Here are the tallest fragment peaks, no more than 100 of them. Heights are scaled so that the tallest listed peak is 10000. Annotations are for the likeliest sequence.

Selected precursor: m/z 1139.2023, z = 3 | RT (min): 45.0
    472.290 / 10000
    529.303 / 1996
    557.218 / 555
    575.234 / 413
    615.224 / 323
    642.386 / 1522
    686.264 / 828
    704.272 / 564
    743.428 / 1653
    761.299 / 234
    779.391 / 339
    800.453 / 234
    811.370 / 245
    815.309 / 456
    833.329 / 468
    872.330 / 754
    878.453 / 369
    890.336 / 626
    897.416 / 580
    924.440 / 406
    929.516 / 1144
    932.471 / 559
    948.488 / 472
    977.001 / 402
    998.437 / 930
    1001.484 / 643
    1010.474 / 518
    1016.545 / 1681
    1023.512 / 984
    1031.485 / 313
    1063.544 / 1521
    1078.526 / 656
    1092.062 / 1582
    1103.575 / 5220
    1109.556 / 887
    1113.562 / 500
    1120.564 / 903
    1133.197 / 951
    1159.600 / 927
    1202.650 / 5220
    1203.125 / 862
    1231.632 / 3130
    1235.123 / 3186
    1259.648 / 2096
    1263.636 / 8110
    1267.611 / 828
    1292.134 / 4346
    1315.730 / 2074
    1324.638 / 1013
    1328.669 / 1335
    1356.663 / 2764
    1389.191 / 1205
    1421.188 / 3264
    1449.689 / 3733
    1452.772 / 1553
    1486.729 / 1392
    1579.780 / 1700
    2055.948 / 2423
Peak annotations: y6 642.386 | y7 743.428 | y8 929.516 | y9 1016.545 | y10 1103.575 | y11 1202.650 | y12 1315.730 | y13 1452.772 | y17²⁺ 977.001 | y19²⁺ 1092.062 | y22²⁺ 1263.636 | y23²⁺ 1292.134 | y24²⁺ 1356.663 | y25²⁺ 1421.188 | y26²⁺ 1449.689 | b6 575.234 | b7 704.272 | b8 833.329 | b9 890.336 | y22-CH4SO²⁺ 1231.632 | y25-CH4SO²⁺ 1389.191 | b6-H2O 557.218 | b7-H2O 686.264 | b8-H2O 815.309 | b9-H2O 872.330 | p-H2O³⁺ 1133.197
Best match: AESETGEEGPM[Oxidation]VTESD[Carbamidomethyl]IQHIVSSWTGIPVEK [0.35]; alternatively AESETGEEGPM[Oxidation]VTE[Carbamidomethyl]SDIQHIVSSWTGIPVEK [0.25]
Same sequence; the site is what is uncertain.
Neutral mass: 3414.585 Da

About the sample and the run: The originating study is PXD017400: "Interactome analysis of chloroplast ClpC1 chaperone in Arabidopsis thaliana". Organism(s): Arabidopsis thaliana. Conditions of this sample: material: rosette leaf, StrepTactin affinity eluate. For digestion, trypsin was used. Instrument for these spectra: Q Exactive.